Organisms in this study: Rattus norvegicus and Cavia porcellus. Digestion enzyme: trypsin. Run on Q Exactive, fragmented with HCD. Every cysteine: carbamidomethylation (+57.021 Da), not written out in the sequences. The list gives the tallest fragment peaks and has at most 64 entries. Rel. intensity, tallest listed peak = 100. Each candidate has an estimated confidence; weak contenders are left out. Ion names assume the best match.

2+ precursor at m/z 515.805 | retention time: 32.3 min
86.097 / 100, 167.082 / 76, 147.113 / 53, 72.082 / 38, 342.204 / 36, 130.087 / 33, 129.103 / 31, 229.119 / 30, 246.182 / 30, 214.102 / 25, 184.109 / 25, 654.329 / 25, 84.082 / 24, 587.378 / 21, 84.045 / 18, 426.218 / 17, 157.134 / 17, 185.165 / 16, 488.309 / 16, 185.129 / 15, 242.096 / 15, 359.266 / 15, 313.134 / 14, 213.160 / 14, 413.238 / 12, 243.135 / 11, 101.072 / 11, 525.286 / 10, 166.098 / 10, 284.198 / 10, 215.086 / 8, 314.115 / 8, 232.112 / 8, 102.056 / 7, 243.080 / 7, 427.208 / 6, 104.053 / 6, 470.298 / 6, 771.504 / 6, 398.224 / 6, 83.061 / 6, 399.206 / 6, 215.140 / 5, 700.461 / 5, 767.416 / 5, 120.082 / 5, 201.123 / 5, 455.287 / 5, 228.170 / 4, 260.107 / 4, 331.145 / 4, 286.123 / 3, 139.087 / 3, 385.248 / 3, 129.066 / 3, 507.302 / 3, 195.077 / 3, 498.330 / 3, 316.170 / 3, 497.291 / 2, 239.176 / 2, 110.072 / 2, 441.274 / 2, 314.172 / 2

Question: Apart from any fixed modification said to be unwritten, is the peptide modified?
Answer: No, none.

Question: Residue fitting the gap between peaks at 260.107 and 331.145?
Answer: The match is alanine (A): gap 71.038, residue mass 71.037.

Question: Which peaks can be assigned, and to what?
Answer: {"imm. L/I": 86.097, "y1": 147.113, "imm. V": 72.082, "int(LVE)": 342.204, "y1-NH3": 130.087, "y1-H2O": 129.103, "int(VE)": 229.119, "y2": 246.182, "b6-H2O": 654.329, "imm. K-NH3": 84.082, "y5": 587.378, "imm. E-H2O": 84.045, "b4-H2O": 426.218, "int(AL-CO)": 157.134, "int(LV-CO)": 185.165, "y4": 488.309, "int(AL)": 185.129, "b2-H2O": 242.096, "y3": 359.266, "b3-H2O": 313.134, "int(LV)": 213.160, "int(ALVE)": 413.238, "int(EL)": 243.135, "a1": 101.072, "b5-H2O": 525.286, "int(ALV)": 284.198, "b3-NH3": 314.115, "a2": 232.112, "imm. E": 102.056, "b2-NH3": 243.080, "imm. M": 104.053, "y4-H2O": 470.298, "y7": 771.504, "int(EL-CO)": 215.140, "y6": 700.461, "b7-H2O": 767.416, "int(VE-CO)": 201.123, "int(LVEL)": 455.287, "y2-H2O": 228.170, "b2": 260.107, "b3": 331.145, "int(MAL)": 316.170, "int(VELV)": 441.274}

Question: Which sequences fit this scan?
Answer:
#1 QMALVELVK (very high, 99%)

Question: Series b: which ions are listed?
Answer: b2 and b3.

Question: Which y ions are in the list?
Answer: y1, y2, y3, y4, y5, y6 and y7.

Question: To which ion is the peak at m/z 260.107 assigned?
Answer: Peak m/z 260.107 -> b2: the first 2 residues (QM), charge 1+.